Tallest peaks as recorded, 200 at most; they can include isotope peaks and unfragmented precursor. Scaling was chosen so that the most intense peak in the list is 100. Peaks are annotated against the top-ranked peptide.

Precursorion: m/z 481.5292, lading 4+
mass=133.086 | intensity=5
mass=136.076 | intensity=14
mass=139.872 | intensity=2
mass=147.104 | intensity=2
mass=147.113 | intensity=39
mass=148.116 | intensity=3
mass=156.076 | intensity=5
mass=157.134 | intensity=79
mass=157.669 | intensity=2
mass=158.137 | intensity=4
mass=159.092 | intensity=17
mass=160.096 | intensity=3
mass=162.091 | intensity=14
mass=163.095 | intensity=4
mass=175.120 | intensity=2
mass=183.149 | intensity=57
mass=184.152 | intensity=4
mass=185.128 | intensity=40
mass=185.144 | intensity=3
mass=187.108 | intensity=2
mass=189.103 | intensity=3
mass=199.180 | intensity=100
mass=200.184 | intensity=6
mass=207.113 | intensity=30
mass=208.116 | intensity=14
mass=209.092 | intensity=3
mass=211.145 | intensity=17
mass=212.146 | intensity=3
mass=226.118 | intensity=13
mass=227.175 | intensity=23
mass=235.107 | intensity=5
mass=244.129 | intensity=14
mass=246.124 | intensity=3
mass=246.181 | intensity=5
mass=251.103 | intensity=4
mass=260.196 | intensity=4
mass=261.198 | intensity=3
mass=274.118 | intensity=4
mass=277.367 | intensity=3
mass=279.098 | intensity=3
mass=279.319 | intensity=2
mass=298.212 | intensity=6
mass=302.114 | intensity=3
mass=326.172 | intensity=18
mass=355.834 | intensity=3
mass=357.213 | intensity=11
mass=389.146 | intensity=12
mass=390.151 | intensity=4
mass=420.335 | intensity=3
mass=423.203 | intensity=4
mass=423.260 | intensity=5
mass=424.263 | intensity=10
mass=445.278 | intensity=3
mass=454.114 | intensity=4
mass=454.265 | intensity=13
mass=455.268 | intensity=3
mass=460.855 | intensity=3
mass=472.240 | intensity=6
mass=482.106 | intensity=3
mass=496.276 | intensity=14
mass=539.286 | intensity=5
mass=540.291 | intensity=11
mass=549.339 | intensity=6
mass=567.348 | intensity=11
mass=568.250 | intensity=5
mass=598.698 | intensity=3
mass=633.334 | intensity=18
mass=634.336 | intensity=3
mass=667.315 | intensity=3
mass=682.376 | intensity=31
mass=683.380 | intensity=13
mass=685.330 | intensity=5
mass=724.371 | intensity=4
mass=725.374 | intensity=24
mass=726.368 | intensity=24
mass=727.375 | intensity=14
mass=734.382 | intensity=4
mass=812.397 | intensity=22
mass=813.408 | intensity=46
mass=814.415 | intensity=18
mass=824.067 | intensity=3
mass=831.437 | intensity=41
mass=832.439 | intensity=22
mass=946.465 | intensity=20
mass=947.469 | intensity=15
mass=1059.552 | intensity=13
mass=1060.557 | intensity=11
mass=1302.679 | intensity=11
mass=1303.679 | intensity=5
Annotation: 136.076: Y immonium, 147.113: y1, 148.116: y1 isotope, 199.180: a2, 200.184: a2 isotope, 227.175: b2, 246.181: y2, 298.212: b3, 326.172: internal PID, 357.213: internal IDK, 424.263: b8-NH3++, 454.265: internal PIDK, 455.268: internal PIDK isotope, 472.240: internal DKID, 496.276: y4, 567.348: internal PIDKI, 633.334: y5, 634.336: y5 isotope, 682.376: internal PIDKID, 683.380: internal PIDKID isotope, 685.330: internal PTHSYV, 734.382: y6, 831.437: y7, 832.439: y7 isotope, 946.465: y8, 947.469: y8 isotope, 1059.552: y9, 1060.557: y9 isotope, 1302.679: y11, 1303.679: y11 isotope
First choice: LIALPIDKIDPTHSYVK
Chance of being right: 0.50
Alternative assignments: LLALPIDKIDPTHSYVK 0.50
Mass alone cannot separate the I and L versions.

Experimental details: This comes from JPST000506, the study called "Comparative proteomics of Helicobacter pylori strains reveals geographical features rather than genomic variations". Sample details: organism: Helicobacter pylori. Protein cleavage by trypsin.